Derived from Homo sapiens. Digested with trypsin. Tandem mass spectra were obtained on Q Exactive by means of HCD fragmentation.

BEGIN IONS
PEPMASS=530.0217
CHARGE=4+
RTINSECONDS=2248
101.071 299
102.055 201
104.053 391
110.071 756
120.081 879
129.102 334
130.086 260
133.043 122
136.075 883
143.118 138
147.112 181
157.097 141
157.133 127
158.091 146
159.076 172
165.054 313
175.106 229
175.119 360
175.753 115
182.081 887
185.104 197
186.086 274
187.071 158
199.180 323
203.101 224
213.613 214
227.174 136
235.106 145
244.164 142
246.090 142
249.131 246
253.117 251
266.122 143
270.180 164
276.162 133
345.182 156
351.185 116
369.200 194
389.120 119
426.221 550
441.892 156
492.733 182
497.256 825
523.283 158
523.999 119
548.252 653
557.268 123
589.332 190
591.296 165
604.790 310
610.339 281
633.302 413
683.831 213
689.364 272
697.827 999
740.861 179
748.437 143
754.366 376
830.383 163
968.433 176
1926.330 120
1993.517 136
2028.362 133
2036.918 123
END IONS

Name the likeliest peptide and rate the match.
REEAALC[Carbamidomethyl]HQLGELLAGHGR
How sure: 99%

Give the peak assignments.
[(101.071, "imm Q"), (102.055, "imm E"), (110.071, "imm H"), (133.043, "imm C(cam)"), (158.091, "y1-NH3"), (175.119, "y1"), (185.104, "y3²⁺"), (213.613, "y4²⁺"), (235.106, "b4-NH3²⁺"), (249.131, "y5²⁺"), (266.122, "internal AGH"), (351.185, "y3-H2O"), (369.200, "y3"), (426.221, "y4"), (497.256, "y5"), (548.252, "b9²⁺"), (557.268, "b5"), (604.790, "b10²⁺"), (610.339, "y6"), (633.302, "b11²⁺"), (697.827, "b12²⁺"), (754.366, "b13²⁺"), (830.383, "b7")]

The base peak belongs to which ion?
Assignment for m/z 697.827: b12²⁺, i.e. the first 12 residues (REEAALCHQLGE), charge 2+.